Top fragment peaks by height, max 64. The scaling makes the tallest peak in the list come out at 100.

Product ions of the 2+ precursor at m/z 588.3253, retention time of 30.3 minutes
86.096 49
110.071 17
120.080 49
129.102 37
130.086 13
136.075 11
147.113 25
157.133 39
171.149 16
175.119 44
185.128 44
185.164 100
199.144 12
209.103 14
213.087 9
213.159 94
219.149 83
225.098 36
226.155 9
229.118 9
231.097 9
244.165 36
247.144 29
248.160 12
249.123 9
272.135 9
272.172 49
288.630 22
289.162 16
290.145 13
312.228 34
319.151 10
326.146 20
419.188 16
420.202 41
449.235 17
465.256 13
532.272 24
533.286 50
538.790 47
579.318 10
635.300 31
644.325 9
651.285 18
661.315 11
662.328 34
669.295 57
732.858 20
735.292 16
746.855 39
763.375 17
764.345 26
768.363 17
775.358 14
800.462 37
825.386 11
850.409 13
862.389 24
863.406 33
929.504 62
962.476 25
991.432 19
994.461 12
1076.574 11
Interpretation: VFEGERPLTK
Confidence: 99%
Mods: none
Formula: C53H86N14O16
Precursor error: +1.2 ppm
Intensity explained: 27%
Measured neutral mass: 1174.636 Da
Specificity: one end was not made by the enzyme
Order not shown by the fragments: G4-L8
Identified fragments: 219.149 is a2 | 929.504 is y8 | 86.096 is immonium L/I | 120.080 is immonium F | 538.790 is y9 2+ | 129.102 is y1-H2O | 800.462 is y7 | 247.144 is b2 | 147.113 is y1 | 130.086 is y1-NH3 | 465.256 is y8 2+ | 248.160 is y2 | 1076.574 is y9 | 579.318 is precursor-H2O 2+

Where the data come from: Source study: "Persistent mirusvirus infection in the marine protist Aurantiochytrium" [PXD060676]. Protein digestion was performed with trypsin. The spectra come from Orbitrap Fusion Lumos, and fragmentation was by HCD.